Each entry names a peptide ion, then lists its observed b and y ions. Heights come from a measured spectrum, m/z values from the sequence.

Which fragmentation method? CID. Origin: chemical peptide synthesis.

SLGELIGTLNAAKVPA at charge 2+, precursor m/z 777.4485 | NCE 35
286.18,2 "y3"
414.27,3 "y4"
485.31,3 "y5"
556.35,2 "y6"
584.36,1 "y12^2"
613.36,5 "b6"
634.86,13 "b13^2"
648.88,2 "y13^2"
670.38,8 "b7"
677.39,2 "y14^2"
684.40,16 "b14^2"
732.92,25 "b15^2"
733.93,16 "y15^2"
884.51,5 "b9"
941.54,4 "y10"
998.55,2 "b10"
1054.63,2 "y11"
1069.59,2 "b11"
1140.63,8 "b12"
1167.71,2 "y12"
1268.72,9 "b13"
1367.79,100 "b14"

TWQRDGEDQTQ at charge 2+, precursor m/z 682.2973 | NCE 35
248.12,32 "y2"
288.13,23 "b2"
372.67,1 "b6^2"
376.18,7 "y3"
416.19,7 "b3"
474.70,2 "y8^2"
491.21,16 "y4"
494.71,6 "b8^2"
538.73,18 "y9^2"
558.74,16 "b9^2"
572.29,37 "b4"
609.26,58 "b10^2"
620.25,11 "y5"
631.77,14 "y10^2"
687.32,4 "b5"
744.34,12 "b6"
792.30,21 "y7"
873.38,63 "b7"
948.40,31 "y8"
988.41,36 "b8"
1076.46,57 "y9"
1116.47,100 "b9"
1217.52,88 "b10"

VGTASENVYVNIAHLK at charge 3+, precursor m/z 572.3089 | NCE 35
397.26,11 "y3"
468.29,17 "y4"
479.28,11 "y8^2"
650.36,17 "y11^2"
693.87,100 "y12^2"
695.42,28 "y6"
729.39,44 "y13^2"
779.91,39 "y14^2"
794.49,17 "y7"
808.43,61 "y15^2"
957.55,11 "y8"

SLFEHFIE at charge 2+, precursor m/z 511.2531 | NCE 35
148.06,12 "y1"
201.12,21 "b2"
261.14,6 "y2"
348.19,4 "b3"
381.18,3 "b6^2"
408.21,2 "y3"
411.20,23 "y6^2"
437.73,17 "b7^2"
467.74,7 "y7^2"
477.23,3 "b4"
545.27,4 "y4"
614.29,4 "b5"
674.31,11 "y5"
761.36,11 "b6"
821.38,67 "y6"
874.45,100 "b7"

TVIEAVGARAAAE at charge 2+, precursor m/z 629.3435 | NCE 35
201.12,3 "b2"
219.10,28 "y2"
290.13,4 "y3"
314.21,5 "b3"
361.17,11 "y4"
443.25,5 "b4"
449.26,5 "b9^2"
472.74,2 "y10^2"
484.78,17 "b10^2"
514.29,11 "b5"
517.27,22 "y5"
520.30,50 "b11^2"
529.29,22 "y11^2"
555.82,93 "b12^2"
578.82,2 "y12^2"
588.31,16 "y6"
613.36,22 "b6"
645.33,50 "y7"
670.38,12 "b7"
741.41,15 "b8"
744.40,18 "y8"
815.44,9 "y9"
897.52,30 "b9"
944.48,8 "y10"
968.55,19 "b10"
1039.59,100 "b11"
1057.56,8 "y11"
1110.63,22 "b12"

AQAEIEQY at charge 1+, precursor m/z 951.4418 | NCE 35
310.14,5 "y2"
400.18,13 "b4"
439.18,8 "y3"
513.27,36 "b5"
552.27,12 "y4"
642.31,60 "b6"
681.31,8 "y5"
752.35,35 "y6"
770.37,100 "b7"